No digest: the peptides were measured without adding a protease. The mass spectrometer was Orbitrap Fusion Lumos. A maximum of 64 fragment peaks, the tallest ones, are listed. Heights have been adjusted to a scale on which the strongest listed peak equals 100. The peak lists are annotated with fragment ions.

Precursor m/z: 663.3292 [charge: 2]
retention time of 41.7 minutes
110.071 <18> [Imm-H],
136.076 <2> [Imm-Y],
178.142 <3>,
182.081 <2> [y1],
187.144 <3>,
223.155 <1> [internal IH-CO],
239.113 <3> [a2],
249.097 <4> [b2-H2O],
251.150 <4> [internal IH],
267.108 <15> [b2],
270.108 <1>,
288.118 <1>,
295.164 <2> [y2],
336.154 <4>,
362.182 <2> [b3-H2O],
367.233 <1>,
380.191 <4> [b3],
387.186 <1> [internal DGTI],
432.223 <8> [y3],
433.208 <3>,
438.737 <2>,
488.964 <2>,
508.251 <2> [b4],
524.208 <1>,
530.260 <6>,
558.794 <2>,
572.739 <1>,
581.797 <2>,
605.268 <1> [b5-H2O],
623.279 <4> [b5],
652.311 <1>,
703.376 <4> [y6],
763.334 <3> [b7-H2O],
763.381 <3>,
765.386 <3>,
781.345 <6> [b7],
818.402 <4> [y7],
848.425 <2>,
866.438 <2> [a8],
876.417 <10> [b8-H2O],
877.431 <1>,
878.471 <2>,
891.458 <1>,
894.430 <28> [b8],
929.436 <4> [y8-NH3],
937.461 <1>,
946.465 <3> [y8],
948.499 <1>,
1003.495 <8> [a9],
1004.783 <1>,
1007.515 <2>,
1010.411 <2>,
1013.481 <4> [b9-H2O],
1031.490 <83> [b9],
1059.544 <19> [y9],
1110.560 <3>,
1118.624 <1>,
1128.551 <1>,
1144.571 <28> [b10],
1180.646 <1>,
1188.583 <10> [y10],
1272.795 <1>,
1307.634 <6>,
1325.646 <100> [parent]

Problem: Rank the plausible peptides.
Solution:
1. HEIQDGTIHLY (confident, 99%)

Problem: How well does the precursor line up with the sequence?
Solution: Compared with the calculated m/z (663.3279), the error amounts to +2.0 ppm.

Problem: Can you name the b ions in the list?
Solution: b2, b3, b4, b5, b7, b8, b9 and b10.

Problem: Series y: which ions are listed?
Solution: y1, y2, y3, y6, y7, y8, y9 and y10.

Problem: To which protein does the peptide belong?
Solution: Inactive histone-lysine N-methyltransferase 2E (KMT2E, Q8IZD2), residues 419 to 429.